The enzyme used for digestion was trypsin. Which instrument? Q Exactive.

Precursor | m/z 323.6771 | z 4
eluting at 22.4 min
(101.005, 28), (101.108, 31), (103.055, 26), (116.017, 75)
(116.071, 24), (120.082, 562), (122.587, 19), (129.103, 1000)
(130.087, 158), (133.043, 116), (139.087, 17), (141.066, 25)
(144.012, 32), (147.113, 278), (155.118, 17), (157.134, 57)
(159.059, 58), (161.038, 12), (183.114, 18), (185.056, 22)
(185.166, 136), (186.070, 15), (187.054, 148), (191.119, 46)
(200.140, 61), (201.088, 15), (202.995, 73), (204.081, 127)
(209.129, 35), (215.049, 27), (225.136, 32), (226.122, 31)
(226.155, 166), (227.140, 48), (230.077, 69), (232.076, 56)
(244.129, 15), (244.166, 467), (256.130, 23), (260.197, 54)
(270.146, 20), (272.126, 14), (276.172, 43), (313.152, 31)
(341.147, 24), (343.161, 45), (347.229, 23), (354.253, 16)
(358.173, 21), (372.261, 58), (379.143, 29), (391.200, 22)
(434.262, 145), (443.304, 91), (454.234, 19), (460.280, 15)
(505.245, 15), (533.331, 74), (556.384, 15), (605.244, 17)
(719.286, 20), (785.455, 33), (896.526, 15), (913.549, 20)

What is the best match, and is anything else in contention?
C(cam)AFKDNLAKPK [99%]

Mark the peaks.
101.11  K immonium
120.08  F immonium
122.59  y2^2
129.10  y1-H2O
130.09  y1-NH3
133.04  a1
147.11  y1
200.14  int AK
204.08  a2
226.16  y2-H2O
227.14  y2-NH3
230.08  int DN
232.08  b2
244.13  int KD
244.17  y2
276.17  int FK
343.16  int DNL
354.25  y3-H2O
358.17  int KDN
372.26  y3
379.14  b3
391.20  int FKD
443.30  y4
505.25  int FKDN
556.38  y5
605.24  b5-NH3
719.29  b6-NH3
785.46  y7
896.53  y8-NH3
913.55  y8

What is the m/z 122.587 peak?
The peak at m/z 122.587 is y2^2: the last 2 residues (PK), charge 2+.

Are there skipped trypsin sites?
Total missed: 1 (after K4).